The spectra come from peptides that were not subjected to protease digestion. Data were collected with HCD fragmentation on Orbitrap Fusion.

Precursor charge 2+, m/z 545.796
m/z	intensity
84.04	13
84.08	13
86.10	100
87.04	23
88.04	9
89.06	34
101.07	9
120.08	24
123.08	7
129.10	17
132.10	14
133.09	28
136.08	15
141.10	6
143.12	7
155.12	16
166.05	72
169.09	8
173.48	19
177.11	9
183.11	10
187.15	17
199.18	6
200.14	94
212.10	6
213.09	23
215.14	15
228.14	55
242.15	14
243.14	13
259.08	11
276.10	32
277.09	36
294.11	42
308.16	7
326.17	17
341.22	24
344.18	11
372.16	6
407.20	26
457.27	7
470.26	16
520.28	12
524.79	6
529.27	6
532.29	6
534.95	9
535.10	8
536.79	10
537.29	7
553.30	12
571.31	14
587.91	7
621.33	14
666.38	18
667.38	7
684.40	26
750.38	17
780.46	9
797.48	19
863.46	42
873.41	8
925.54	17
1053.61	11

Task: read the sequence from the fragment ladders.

Precursor m/z 545.796 at 2+ works out to 1089.577 Da neutral mass.

The y series goes from the C-terminus, and its starting value is water plus a proton (19.018):
y1 166.05: +147.03 = M(+15.99)
y2 294.11: +128.06 = Q
y3 407.20: +113.09 = L/I
y4 520.28: +113.08 = L/I
y5 621.33: +101.05 = T
y6 750.38: +129.05 = E
y7 863.46: +113.08 = L/I
Subtracting the last y ion from MH+: 227.12 = a gap, perhaps A + R, or L/I + N, or Q + V

From the N-terminus, the b series, with one proton (1.007) as its origin:
b2 228.14: +227.13 = a gap, perhaps A + R, or L/I + N, or Q + V
b3 341.22: +113.08 = L/I
b4 470.26: +129.04 = E
b5 571.31: +101.05 = T
b6 684.40: +113.09 = L/I
b7 797.48: +113.08 = L/I
b8 925.54: +128.06 = Q
(MH+ - H2O) less the final b ion: 147.03 = M(+15.99)

The steps fix [227.13 Da]LETLLQM[+15.9949], where a mass stands for residues that they leave open. I and L are not distinguished.

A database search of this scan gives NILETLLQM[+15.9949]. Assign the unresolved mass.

NI weighs 227.127, for the gap of 227.13.
The peptide's calculated mass is 1089.574 Da.

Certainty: very high
Explained peaks: 84.04 = imm(E-H2O), 86.10 = imm(L/I), 101.07 = imm(Q), 166.05 = y1, 187.15 = int TL-CO, 200.14 = a2, 215.14 = int TL, 228.14 = b2, 242.15 = int LQ, 243.14 = int LE, 276.10 = y2-H2O, 277.09 = y2-NH3, 294.11 = y2, 326.17 = int LET-H2O, 341.22 = b3, 344.18 = int LET, 407.20 = y3, 457.27 = int ILET, 470.26 = b4, 520.28 = y4, 536.79 = precursor-H2O(2+), 537.29 = precursor-NH3(2+), 553.30 = b5-H2O, 571.31 = b5, 621.33 = y5, 666.38 = b6-H2O, 684.40 = b6, 750.38 = y6, 780.46 = b7-NH3, 797.48 = b7, 863.46 = y7, 925.54 = b8